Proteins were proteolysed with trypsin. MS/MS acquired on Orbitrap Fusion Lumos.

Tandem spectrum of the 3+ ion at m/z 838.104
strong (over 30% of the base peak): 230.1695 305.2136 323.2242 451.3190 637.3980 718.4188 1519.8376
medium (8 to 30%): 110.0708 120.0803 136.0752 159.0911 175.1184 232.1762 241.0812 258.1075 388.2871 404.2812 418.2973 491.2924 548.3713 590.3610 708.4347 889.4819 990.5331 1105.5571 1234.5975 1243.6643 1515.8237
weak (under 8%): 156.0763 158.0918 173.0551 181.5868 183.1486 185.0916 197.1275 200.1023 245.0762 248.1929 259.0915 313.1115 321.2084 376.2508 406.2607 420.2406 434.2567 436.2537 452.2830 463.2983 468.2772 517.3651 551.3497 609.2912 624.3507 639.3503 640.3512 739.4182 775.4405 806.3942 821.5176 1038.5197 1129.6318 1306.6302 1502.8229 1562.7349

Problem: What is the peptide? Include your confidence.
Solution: (+304.21)-WVQGNTDEAQEELAWK(+304.21) - confident

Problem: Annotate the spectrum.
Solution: immonium W 159.0911, tag ion 305.2136, y1+ 451.3190, a1+ 463.2983, b1+ 491.2924, b2+ 590.3610, y2+ 637.3980, y3+ 708.4347, b3+ 718.4188, b4+ 775.4405, y4+ 821.5176, b5+ 889.4819, b6+ 990.5331, b7+ 1105.5571, b8+ 1234.5975, b11+ 1562.7349

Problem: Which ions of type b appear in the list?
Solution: b1, b2, b3, b4, b5, b6, b7, b8 and b11.

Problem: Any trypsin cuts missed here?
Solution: The peptide contains none.

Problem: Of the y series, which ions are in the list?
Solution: y1, y2, y3 and y4.